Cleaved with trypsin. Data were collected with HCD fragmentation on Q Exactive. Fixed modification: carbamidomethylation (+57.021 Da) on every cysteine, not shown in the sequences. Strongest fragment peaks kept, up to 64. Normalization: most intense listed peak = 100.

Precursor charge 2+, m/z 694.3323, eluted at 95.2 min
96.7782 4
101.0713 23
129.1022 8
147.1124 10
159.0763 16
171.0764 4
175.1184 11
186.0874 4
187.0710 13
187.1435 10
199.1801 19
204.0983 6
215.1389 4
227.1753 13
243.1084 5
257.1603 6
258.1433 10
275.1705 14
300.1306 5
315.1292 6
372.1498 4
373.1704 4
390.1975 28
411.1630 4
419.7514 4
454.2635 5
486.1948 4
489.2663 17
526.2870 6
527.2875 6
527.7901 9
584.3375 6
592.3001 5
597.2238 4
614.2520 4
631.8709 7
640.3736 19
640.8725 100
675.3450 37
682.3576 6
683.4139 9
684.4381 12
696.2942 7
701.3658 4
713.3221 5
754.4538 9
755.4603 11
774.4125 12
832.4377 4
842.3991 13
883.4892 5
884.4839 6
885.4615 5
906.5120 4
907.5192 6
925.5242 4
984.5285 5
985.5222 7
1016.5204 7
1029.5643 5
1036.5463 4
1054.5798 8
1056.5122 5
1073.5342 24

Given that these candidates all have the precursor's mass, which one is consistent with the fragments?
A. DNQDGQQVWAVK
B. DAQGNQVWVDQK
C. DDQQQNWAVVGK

Candidate B. Totals of matched b and y ions: 1 for A, 14 for B and 2 for C.

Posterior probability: 99%
Explained peaks: imm Q at 101.07, y_1-18 at 129.10, y_1 at 147.11, a_2 at 159.08, b_2 at 187.07, y_2-18 at 257.16, y_2-17 at 258.14, y_2 at 275.17, internal QGN at 300.13, b_3 at 315.13, b_4 at 372.15, y_3-17 at 373.17, y_3 at 390.20, b_5 at 486.19, y_4 at 489.27, y_10-18^2 at 592.30, b_6-17 at 597.22, b_6 at 614.25, y_5 at 675.35, b_7-17 at 696.29, b_7 at 713.32, y_6 at 774.41, y_8 at 1016.52, y_9-17 at 1056.51, y_9 at 1073.53